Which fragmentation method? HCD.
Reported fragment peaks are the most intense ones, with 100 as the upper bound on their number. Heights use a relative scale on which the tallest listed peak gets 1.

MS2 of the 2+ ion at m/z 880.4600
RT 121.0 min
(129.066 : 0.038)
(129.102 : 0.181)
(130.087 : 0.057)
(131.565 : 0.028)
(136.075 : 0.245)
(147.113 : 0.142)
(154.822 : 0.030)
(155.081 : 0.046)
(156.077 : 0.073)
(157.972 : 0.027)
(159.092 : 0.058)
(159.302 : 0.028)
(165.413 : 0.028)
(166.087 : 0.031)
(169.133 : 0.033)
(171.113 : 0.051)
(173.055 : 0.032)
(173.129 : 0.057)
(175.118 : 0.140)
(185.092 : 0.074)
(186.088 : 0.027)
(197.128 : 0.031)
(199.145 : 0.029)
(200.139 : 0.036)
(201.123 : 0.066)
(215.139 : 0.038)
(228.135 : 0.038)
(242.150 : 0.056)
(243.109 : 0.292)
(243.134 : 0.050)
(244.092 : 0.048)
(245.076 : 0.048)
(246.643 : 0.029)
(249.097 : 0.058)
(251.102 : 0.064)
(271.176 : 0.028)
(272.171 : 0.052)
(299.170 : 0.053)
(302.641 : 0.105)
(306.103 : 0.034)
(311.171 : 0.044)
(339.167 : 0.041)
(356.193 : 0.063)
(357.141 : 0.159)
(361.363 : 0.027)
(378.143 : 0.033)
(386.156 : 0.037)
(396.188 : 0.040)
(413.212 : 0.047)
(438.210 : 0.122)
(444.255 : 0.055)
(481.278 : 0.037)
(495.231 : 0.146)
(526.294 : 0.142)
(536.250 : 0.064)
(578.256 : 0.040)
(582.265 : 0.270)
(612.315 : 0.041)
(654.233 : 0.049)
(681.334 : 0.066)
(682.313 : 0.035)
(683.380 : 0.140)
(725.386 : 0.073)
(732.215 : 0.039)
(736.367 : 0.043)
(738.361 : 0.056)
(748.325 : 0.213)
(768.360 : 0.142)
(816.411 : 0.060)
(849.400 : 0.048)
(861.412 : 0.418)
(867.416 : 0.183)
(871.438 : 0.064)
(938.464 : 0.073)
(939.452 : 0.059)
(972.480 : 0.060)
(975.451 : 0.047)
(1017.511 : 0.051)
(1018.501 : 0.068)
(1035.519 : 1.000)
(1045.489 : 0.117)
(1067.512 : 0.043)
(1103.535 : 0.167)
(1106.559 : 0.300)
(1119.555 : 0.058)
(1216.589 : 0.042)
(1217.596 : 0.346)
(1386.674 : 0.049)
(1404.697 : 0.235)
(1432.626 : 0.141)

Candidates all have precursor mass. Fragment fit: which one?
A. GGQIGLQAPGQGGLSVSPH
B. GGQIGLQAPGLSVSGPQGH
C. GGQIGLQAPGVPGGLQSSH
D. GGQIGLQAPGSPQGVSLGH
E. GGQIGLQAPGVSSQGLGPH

The answer is B. Series b and y, matched ions: 10 for A, 15 for B, 10 for C, 10 for D and 10 for E.

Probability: 0.99
Peak labels: PG internal at 155.081; y1 at 156.077; IG internal at 171.113; LS-CO internal at 173.129; GQ internal at 186.088; LS internal at 201.123; QI internal at 242.150; b3 at 243.109; GQI internal at 299.170; b4-NH3 at 339.167; b4 at 356.193; b5-NH3 at 396.188; b5 at 413.212; y4 at 438.210; y5 at 495.231; b6 at 526.294; y6 at 582.265; y7 at 681.334; b8 at 725.386; y8 at 768.360; prec-H2O++ at 871.438; y10 at 938.464; y11-H2O at 1017.511; y11-NH3 at 1018.501; y11 at 1035.519; y12 at 1106.559; y13-H2O at 1216.589; y13-NH3 at 1217.596; y15 at 1404.697